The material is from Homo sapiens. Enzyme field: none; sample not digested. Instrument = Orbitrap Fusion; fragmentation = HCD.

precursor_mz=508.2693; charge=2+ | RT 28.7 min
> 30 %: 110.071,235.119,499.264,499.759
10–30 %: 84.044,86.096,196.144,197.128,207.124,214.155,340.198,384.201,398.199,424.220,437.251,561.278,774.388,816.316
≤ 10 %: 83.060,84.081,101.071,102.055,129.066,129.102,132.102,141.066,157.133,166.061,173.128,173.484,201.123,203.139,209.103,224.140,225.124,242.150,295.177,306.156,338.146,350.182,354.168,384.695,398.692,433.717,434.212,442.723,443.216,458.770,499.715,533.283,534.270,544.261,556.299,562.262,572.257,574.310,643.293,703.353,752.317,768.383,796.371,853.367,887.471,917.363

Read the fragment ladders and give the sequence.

The precursor is at m/z 508.2693, its charge is 2+, and its neutral mass is 1014.524 Da.

y ions in order from the C-terminus, measured from water plus a proton (19.018):
y1 132.102: +113.084 = L/I
y2 203.139: +71.037 = A
y3 340.198: +137.059 = H
y4 437.251: +97.053 = P
y5 574.310: +137.059 = H
y6 703.353: +129.043 = E
y7 774.388: +71.035 = A
y8 887.471: +113.083 = L/I
The last y ion falls 128.06 short of MH+, which corresponds to Q

Peptide: QLAEHPHAL | calculated mass: 1014.525 Da. The mass differences alone cannot distinguish L from I.

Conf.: secure
Annotated peaks: {"precursor-17^2+": 499.759, "precursor-18^2+": 499.264, "int. HP": 235.119, "imm. H": 110.071, "y4": 437.251, "y7": 774.388, "imm. L/I": 86.096, "a2": 214.155, "int. HP-28": 207.124, "imm. E-18": 84.044, "y3": 340.198, "b5-18": 561.278, "b4-18": 424.220, "b7-18^2+": 398.199, "b5-17": 562.262, "b2-18": 224.140, "b7-17^2+": 398.692, "int. HA": 209.103, "int. AEH": 338.146, "y2": 203.139, "a1": 101.071, "int. HPHA": 443.216, "b2": 242.150, "b8-18^2+": 433.717, "b8^2+": 442.723, "y1": 132.102, "b8-17^2+": 434.212, "b3-18": 295.177, "int. PHA": 306.156, "y6": 703.353, "b7-17": 796.371, "imm. E": 102.055, "b2-17": 225.124, "y5": 574.310, "y8": 887.471}